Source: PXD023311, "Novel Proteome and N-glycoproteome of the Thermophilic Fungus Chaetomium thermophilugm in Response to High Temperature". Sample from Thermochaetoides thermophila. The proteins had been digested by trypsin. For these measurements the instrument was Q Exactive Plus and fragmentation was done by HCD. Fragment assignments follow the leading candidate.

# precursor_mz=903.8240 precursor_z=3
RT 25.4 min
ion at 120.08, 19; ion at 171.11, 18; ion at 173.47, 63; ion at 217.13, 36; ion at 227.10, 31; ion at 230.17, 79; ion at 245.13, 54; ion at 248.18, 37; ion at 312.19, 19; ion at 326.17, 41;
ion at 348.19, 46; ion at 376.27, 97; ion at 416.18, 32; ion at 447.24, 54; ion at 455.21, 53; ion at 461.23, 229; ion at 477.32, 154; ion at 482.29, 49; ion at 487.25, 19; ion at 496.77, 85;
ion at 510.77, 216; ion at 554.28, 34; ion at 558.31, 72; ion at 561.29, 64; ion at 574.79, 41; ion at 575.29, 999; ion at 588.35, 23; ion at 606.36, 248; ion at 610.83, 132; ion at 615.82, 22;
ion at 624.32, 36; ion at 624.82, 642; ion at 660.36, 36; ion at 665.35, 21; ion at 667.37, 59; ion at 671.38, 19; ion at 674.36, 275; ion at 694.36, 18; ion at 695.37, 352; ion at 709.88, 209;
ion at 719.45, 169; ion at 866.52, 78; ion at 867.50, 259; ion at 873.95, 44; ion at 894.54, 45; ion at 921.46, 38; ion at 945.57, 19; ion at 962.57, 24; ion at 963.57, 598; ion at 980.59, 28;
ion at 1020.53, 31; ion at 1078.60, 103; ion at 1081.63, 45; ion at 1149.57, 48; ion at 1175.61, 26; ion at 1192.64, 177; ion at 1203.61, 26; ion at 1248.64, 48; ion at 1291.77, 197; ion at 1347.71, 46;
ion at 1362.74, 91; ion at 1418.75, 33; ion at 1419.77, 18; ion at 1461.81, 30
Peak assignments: y1 (376.27), y2 (477.32), y3 (606.36), y4 (719.45), y5 (866.52), y6 (963.57), y6++ (482.29), y7 (1078.60), y8 (1192.64), y10 (1362.74), y11 (1461.81), b3 (558.31), b4 (695.37), b4++ (348.19), b6 (921.46), b6++ (461.23), b7 (1020.53), b7++ (510.77), b8 (1149.57), b8++ (575.29), b9 (1248.64), b9++ (624.82), b10 (1347.71), b10++ (674.36), b11 (1418.75), b11++ (709.88), b14++ (873.95), y3-H2O (588.35), y6-H2O (945.57), y8-NH3 (1175.61), b9-H2O++ (615.82), b10-H2O++ (665.35), a4 (667.37), internal VA (171.11), internal PF-CO (217.13), internal PE (227.10), internal PF (245.13), internal PEV (326.17), internal PEVE (455.21), internal PFIE (487.25), internal PEVEV (554.28), immonium F (120.08), cleaved tag (230.17)
Sequences that fit: {"(+229.16)-AQEHPEVEVVAVNDPFIETK(+229.16)": "very high"}
Modified residues: a TMT 6/10/11-plex tag on the N-terminus and a TMT 6/10/11-plex tag on K20
Calculated monoisotopic mass: 2708.4427 Da
Intensity explained: 82%
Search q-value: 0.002
Organism: Chaetomium thermophilum
Precursor neutral mass: 2708.450 Da
Order not shown by the fragments: A1-E3, P5-E6